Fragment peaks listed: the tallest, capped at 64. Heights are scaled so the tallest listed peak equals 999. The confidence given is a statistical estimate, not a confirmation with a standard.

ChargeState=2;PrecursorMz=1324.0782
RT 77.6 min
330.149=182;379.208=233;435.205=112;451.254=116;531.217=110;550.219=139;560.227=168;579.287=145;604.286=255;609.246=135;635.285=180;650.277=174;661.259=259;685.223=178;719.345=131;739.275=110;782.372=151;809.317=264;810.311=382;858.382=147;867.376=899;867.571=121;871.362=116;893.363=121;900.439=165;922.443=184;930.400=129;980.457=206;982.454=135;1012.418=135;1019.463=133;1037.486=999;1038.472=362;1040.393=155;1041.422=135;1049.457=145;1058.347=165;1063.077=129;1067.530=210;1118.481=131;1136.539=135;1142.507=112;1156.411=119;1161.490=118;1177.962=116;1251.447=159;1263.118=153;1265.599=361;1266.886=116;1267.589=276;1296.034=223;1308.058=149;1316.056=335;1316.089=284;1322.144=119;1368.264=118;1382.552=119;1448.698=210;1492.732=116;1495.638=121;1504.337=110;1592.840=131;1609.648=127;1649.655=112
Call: ESFEGQ(+0.98)MTEDNIEVGIC(+71.04)NEAGFR
Chance of being right: 60%
Alternatives: ESFEGQMTEDNIEVGIC(+71.04)NEAGFR with an M+1 precursor, 25%; ESFEGQMTEDN(+0.98)IEVGIC(+71.04)NEAGFR, 5%
Source protein: Proteasome subunit alpha type-2 (PSMA2, P25787); Residues: 197-219; Protein's organism: Homo sapiens; Precursor neutral mass: 2646.142 Da
Assignments, assuming the first:
379.208 → y3
550.219 → b5
579.287 → y5
661.259 → b6-18
810.311 → b7
867.376 → y7
980.457 → y8
1019.463 → y9-18
1037.486 → y9
1040.393 → b9
1049.457 → y18^2
1136.539 → y10
1142.507 → y20^2
1251.447 → b11-18
1265.599 → y11
1382.552 → b12
1492.732 → y13
1649.655 → b15-18

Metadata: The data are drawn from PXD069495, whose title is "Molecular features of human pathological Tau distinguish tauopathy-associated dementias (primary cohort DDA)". Sample: Homo sapiens. Sample conditions: material: cerebral cortex; clinical group: chronic traumatic encephalopathy; extract: sarkosyl-insoluble fraction. Digestion was done with trypsin. The spectra were recorded on timsTOF Pro.